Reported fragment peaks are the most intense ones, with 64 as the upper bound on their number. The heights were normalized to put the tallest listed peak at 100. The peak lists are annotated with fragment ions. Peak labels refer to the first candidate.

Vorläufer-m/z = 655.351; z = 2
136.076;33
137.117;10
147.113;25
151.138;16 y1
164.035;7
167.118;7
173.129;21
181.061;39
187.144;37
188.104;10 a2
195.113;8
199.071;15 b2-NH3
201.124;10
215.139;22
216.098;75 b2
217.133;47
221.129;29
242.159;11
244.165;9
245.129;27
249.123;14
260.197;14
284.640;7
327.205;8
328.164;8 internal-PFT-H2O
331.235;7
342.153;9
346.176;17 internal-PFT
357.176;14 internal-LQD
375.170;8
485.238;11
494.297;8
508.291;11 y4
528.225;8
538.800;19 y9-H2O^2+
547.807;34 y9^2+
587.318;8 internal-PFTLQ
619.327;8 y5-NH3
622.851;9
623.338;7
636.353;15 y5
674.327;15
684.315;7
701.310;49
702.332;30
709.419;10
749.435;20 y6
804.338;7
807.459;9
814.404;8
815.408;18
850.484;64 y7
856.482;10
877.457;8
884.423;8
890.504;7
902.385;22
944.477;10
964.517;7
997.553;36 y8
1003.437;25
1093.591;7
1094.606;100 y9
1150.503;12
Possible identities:
1) SQPFTLQDLEK[Label:2H(4)] (confidence 0.99)
PTMs: a SILAC label on K11; Theoretical neutral mass: 1308.6863 Da; Intensity explained: 40%; Backbone bonds with an ion: 7 of 10; Source protein: Midasin (MDN1, Q9NU22); Taxon: Homo sapiens; Precursor neutral mass: 1308.687 Da; Residues the ladder does not order: S1-Q2, D8-E10

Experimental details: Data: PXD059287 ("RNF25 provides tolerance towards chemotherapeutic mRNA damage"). The sample under study is from Homo sapiens. The study asks how cells tolerate RNA damage caused by the chemotherapeutic nucleoside analogue azacytidine, and identifies RNF25 as a resistance factor and GCN1/GCN2 as mediators of the integrated stress response. Triple-SILAC-labelled HAP1 cells of different genotypes (control AAVS, RNF25, GCN1 or GCN2 knockout) were treated with cytidine or azacytidine for 4 hours. Labels were pooled, and ubiquitylome (diGly) and phosphoproteome enrichments were analysed. SILAC HAP1 lysates (RIPA, 500 mM NaCl, sonication) pooled 1:1:1, acetone precipitated, trypsin digested; diGly antibody or TiO2 enrichment, SCX fractionation, StageTips; nanoLC C18 55 cm, DDA top15 HCD on Orbitrap. Experimental condition: strain: HAP1; material: cells; dose: 5 µM; time: 4 hours; extract: diGly (ubiquitin remnant) peptide enrichment. The peptides result from digestion with trypsin. MS/MS on Q Exactive Plus, fragmentation by HCD.